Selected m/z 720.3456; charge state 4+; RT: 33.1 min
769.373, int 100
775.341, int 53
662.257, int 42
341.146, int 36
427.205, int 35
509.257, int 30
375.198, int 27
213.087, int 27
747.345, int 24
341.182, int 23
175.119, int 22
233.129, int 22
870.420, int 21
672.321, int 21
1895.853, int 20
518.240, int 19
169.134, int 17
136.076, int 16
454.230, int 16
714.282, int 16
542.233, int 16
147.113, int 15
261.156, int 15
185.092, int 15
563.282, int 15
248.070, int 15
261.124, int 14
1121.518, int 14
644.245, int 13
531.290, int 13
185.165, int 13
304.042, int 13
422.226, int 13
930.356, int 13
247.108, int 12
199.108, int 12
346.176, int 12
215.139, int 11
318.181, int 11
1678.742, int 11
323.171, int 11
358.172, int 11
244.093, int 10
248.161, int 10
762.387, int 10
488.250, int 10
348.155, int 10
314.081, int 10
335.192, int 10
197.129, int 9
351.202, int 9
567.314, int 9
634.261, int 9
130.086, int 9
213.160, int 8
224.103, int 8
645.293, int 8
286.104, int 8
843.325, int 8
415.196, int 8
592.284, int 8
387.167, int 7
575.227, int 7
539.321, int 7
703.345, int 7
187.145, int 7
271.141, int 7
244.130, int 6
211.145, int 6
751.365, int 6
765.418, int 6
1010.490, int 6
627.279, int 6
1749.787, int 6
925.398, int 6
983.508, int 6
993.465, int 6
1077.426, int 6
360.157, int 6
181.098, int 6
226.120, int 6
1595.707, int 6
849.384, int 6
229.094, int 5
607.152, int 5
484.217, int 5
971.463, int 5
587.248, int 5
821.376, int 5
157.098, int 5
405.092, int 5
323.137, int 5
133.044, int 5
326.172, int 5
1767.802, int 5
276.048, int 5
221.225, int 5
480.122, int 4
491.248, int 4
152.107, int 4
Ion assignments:
  769.373 y7
  775.341 b6
  662.257 b5
  427.205 y8-NH3++
  509.257 y5
  747.345 a6
  870.420 y8
  672.321 y6
  1895.853 b17
  136.076 imm(Y)
  147.113 y1
  644.245 b5-H2O
  422.226 y4
  1678.742 b15-H2O
  248.161 y2
  348.155 internal PYS
  335.192 y3
  634.261 a5
  130.086 y1-NH3
  415.196 b3
  575.227 b4
  751.365 y7-H2O
  1749.787 b16-H2O
  983.508 y9
  1595.707 b14
  971.463 b8
  133.044 imm(C(cam))
  1767.802 b16
  491.248 y5-H2O
Shortlist:
  REEC(+57.02)SIPVC(+57.02)GGH(+57.02)GVTAQLTPYSSSTK, probability 0.70
Measured neutral mass: 2877.353 Da

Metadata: The sample originates from Equus caballus. Recorded for this sample: material: synovial fluid; health: osteoarthritis; extract: ProteoMiner low-abundance protein enrichment, on-bead tryptic digest. Digestion enzyme: trypsin. The experiment used Q Exactive as its mass spectrometer.